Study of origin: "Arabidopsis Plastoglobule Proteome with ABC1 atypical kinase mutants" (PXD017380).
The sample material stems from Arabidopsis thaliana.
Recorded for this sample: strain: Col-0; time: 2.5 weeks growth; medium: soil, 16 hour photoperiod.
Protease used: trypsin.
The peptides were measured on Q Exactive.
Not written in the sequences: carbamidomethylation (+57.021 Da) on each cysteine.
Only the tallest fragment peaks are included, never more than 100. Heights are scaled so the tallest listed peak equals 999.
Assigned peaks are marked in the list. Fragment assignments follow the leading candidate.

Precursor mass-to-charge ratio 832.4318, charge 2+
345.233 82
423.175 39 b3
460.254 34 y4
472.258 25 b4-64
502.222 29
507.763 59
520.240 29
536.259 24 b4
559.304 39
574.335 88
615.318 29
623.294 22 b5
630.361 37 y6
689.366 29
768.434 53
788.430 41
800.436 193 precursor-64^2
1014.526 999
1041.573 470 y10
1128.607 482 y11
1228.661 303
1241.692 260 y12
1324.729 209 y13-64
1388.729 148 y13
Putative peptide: M(ox)KM(ox)ISPSNIAVDIGR
How sure: probable
Modifications: oxidation on M1 and oxidation on M3; Calculated monoisotopic mass: 1662.8433 Da; Backbone bonds with an ion: 6 of 14; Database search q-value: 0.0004; Precursor neutral mass: 1662.849 Da